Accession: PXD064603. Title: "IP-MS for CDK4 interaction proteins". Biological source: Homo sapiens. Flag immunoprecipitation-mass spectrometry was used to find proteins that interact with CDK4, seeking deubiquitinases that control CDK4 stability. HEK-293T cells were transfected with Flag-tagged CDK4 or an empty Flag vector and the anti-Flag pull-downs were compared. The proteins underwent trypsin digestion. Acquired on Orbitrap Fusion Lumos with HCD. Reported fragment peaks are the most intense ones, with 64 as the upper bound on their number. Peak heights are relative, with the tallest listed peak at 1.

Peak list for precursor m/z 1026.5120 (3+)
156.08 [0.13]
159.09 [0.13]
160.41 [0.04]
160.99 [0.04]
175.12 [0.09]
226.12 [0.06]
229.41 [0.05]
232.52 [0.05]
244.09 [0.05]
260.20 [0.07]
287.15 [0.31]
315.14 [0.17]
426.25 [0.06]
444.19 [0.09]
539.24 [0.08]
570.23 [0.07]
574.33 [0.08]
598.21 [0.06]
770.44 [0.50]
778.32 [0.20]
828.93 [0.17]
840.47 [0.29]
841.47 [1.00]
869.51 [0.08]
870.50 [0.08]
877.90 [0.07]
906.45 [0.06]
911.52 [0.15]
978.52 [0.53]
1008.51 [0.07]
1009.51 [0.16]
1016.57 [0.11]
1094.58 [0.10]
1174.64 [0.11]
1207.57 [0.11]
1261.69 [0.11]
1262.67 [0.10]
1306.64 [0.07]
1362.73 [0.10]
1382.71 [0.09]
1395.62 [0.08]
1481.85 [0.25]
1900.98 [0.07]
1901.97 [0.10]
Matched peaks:
260.20  y2 +LK
574.33  y5 +ANE
770.44  y7 +PV
869.51  y8 +V
1016.57  y9 +F
1174.64  y11 +GT
1261.69  y12 +S
1362.73  y13 +T
1900.98  y18
315.14  b2 +(+57.02)-AW
444.19  b3 +E
778.32  b6 +GNY
426.25  y8-H2O 2+
287.15  a2
159.09  immonium W
1901.97  y18 M+1
ID: (+57.02)-AWEGNYLASKPDTPQTSGTFVPVANELK
Probability: 40%
Also possible: -
Neutral mass: 3076.514 Da